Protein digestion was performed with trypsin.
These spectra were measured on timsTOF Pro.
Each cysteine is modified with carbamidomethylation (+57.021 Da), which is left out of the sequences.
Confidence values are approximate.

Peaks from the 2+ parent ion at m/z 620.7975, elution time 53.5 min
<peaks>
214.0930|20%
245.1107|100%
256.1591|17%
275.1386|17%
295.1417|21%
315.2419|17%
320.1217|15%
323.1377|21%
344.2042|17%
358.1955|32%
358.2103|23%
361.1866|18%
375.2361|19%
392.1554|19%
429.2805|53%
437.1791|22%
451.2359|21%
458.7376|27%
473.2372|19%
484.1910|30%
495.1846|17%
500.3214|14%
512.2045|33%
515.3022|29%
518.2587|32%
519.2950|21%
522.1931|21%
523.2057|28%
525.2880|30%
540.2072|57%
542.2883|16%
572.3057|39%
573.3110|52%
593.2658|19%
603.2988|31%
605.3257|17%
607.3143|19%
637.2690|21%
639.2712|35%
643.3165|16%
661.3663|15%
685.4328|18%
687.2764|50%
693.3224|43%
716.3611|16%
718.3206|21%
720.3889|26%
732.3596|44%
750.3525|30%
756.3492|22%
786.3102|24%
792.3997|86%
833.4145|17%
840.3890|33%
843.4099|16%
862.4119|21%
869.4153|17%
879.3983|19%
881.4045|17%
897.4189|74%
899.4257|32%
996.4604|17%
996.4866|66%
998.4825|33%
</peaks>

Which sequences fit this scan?
GFGYDPIFVPE (prob. 99%)

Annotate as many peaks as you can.
mz,ion
245.1107,y2
473.2372,y4-H2O
522.1931,b5-H2O
540.2072,b5
637.2690,b6
750.3525,b7
879.3983,b8-H2O
897.4189,b8
996.4866,b9

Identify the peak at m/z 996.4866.
The signal at m/z 996.4866 is annotated b9: the first 9 residues (GFGYDPIFV), charge 1+.

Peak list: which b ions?
b5, b6, b7, b8 and b9.

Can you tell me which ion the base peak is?
m/z 245.1107 is y2: the last 2 residues (PE), charge 1+.